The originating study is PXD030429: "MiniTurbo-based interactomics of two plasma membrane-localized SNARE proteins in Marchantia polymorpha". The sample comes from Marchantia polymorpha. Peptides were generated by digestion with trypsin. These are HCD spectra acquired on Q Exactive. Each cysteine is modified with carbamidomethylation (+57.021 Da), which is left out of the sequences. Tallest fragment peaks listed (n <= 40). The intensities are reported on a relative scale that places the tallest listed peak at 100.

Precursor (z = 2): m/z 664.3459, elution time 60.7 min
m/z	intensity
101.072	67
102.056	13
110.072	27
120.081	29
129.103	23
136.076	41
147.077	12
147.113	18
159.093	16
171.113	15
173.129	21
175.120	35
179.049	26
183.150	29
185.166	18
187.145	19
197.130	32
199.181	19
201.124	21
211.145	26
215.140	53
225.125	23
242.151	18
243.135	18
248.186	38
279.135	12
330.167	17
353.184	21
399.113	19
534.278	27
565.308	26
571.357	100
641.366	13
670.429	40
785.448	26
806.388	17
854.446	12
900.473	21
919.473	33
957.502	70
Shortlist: {"ELQGDDVPSIVR": "confident, 99%"}
Mods: none; Chemical formula: C56H94N16O21; Theoretical neutral mass: 1326.6779 Da; Precursor mass error: -0.5 ppm; Matched intensity: 55%; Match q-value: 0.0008; Residues the ladder does not order: E1-L2, P8-V11
Assignments:
  101.072 immonium Q
  102.056 a1
  173.129 int(SI-CO)
  175.120 y1
  197.130 int(VP)
  201.124 int(SI)
  215.140 a2
  225.125 b2-H2O
  242.151 int(LQ)
  243.135 b2
  353.184 b3-H2O
  534.278 y10-H2O++
  571.357 y5
  670.429 y6
  785.448 y7
  900.473 y8
  957.502 y9